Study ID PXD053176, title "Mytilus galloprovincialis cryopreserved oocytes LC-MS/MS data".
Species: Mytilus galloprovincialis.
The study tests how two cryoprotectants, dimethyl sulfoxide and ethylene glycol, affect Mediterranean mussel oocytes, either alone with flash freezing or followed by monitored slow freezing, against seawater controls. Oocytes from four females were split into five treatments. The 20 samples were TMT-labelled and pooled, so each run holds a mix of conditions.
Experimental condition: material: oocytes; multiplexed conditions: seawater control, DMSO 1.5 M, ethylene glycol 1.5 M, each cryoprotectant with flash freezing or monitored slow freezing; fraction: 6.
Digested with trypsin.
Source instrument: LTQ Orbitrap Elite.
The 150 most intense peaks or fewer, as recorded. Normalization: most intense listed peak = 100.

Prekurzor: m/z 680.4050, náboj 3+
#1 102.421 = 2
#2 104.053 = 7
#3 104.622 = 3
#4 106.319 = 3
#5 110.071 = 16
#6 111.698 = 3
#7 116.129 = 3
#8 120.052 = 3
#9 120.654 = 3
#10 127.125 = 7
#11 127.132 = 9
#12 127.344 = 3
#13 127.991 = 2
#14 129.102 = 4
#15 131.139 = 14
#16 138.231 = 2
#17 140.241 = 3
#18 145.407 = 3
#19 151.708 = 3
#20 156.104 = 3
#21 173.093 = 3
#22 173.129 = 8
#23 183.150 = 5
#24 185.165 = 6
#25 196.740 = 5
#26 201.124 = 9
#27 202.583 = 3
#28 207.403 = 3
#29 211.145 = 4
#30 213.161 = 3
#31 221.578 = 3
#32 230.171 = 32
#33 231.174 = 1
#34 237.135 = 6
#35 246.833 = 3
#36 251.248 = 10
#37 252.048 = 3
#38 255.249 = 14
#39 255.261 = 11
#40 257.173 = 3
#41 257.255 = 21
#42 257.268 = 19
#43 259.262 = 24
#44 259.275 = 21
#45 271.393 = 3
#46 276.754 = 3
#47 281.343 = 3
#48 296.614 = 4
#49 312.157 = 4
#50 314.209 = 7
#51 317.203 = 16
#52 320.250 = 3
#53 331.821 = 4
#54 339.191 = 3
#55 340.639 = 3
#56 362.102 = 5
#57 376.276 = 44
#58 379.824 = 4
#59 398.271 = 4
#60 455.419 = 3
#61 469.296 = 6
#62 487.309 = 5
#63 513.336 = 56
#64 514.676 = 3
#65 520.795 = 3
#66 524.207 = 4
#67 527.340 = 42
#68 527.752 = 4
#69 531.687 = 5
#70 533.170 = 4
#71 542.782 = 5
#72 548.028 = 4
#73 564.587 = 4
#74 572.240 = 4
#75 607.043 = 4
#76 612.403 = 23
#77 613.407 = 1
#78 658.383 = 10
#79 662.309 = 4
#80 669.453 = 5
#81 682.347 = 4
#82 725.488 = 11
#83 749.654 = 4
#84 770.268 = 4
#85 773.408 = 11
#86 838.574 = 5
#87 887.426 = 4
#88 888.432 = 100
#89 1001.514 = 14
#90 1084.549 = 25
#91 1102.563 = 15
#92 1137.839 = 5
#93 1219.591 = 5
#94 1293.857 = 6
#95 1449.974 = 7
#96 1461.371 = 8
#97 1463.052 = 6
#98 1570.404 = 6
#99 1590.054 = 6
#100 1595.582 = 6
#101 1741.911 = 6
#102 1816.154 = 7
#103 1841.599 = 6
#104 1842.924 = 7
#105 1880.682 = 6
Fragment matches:
- 376.276: y1+ +K(+229.16)
- 513.336: y2+ +H
- 257.173: y2++
- 612.403: y3+ +V
- 725.488: y4+ +L
- 838.574: y5+ +L
- 317.203: b1+ +(+229.16)-S
- 527.340: b3+ +PI
- 658.383: b4+ +M
- 773.408: b5+ +D
- 888.432: b6+ +D
- 1001.514: b7+ +I
- 1102.563: b8+ +T
- 1084.549: b8-H2O+
- 173.129: internal TV-CO
- 183.150: internal PI-CO
- 185.165: internal VL-CO
- 201.124: internal TV
- 211.145: internal PI
- 213.161: internal VL
- 237.135: internal VH
- 314.209: internal ITV
- 362.102: internal MDD
- 572.240: internal PIMDD
- 104.053: imm(M)
- 110.071: imm(H)
- 230.171: tag ion
- 127.125: tag reporter
- 127.132: tag reporter
- 131.139: tag reporter
- 231.174: tag ion M+1
- 613.407: y3+ M+1
Possible identities:
* (+229.16)-SPIMDDITVLLVHK(+229.16) (0.99)
Modifications: a TMT 6/10/11-plex tag on the N-terminus and a TMT 6/10/11-plex tag on K14; Calculated monoisotopic mass: 2038.1902 Da; Error: +1.4 ppm; Share of listed intensity explained: 57%; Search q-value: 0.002; Protein match: Vitellinogen open beta-sheet domain-containing protein (MGAL_10B011716, A0A8B6HL13); Position in protein: 1490-1503; Specificity: one end was not made by the enzyme